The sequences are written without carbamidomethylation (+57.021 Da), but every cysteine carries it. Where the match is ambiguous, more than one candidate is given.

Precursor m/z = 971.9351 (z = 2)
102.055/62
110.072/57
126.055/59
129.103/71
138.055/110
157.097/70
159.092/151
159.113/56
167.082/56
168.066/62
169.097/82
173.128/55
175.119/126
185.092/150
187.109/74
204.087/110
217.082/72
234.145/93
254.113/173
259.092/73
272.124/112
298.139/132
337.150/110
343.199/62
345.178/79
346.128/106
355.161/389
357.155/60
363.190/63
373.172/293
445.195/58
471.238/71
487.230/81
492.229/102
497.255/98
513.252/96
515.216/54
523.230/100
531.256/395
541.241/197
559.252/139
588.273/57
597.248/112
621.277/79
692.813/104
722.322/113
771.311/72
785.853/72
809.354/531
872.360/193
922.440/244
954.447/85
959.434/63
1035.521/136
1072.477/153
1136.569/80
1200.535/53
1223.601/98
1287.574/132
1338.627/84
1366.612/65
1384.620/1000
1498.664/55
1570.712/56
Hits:
1. VSEECDSTLISTEEESK - good, 90%
Elemental formula: C77H127N19O37S; Calculated monoisotopic mass: 1941.8361 Da; Protein: Altered inheritance of mitochondria protein 21 (AIM21, P40563); Residues: 359-375; Precursor neutral mass: 1941.856 Da; Order taken from the database: V1-S2, S16-K17
Labelled peaks:
234.145,y2 +SK
363.190,y3 +E
492.229,y4 +E
621.277,y5 +E
722.322,y6 +T
809.354,y7 +S
922.440,y8 +I
1035.521,y9 +L
1136.569,y10 +T
1223.601,y11 +S
1338.627,y12 +D
1498.664,y13 +C
187.109,b2 +VS
445.195,b4 +EE
129.103,y1-H2O
345.178,y3-H2O
169.097,b2-H2O
298.139,b3-H2O
159.113,a2
346.128,int(SEE)
102.055,imm E

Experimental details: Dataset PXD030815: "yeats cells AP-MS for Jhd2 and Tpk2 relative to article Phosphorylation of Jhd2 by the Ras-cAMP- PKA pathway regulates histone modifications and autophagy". The sample derives from Saccharomyces cerevisiae. The protease used was trypsin. MS instrument: Q Exactive HF | fragmentation: HCD.